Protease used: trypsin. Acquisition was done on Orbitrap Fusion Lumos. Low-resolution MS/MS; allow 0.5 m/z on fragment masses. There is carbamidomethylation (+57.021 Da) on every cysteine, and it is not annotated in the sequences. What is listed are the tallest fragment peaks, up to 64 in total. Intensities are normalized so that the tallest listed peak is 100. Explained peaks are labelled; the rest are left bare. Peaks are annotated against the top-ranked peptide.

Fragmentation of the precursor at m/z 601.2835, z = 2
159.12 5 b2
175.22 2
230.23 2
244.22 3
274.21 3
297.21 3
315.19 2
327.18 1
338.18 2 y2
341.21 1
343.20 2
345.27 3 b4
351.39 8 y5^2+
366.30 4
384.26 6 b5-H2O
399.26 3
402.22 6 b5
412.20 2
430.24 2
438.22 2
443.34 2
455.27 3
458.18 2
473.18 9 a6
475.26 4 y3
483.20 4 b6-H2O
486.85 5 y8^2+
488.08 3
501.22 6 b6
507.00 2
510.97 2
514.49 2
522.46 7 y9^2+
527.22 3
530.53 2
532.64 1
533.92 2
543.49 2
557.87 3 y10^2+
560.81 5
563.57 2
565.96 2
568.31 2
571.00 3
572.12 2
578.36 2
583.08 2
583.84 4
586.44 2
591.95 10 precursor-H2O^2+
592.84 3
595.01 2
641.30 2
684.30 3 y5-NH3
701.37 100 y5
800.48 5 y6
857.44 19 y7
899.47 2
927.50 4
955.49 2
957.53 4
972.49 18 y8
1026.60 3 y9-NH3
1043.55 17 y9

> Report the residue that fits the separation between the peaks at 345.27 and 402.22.
The distance between the peaks is 56.95, which fits the residue mass of glycine (G), 57.02.

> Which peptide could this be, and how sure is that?
SAADGVPEHYR, 99%

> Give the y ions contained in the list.
y2, y3, y5, y6, y7, y8, y9 and y10.

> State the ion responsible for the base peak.
The peak at m/z 701.37 is y5: the last 5 residues (PEHYR), charge 1+.

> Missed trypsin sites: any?
Zero.

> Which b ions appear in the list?
b2, b4, b5 and b6.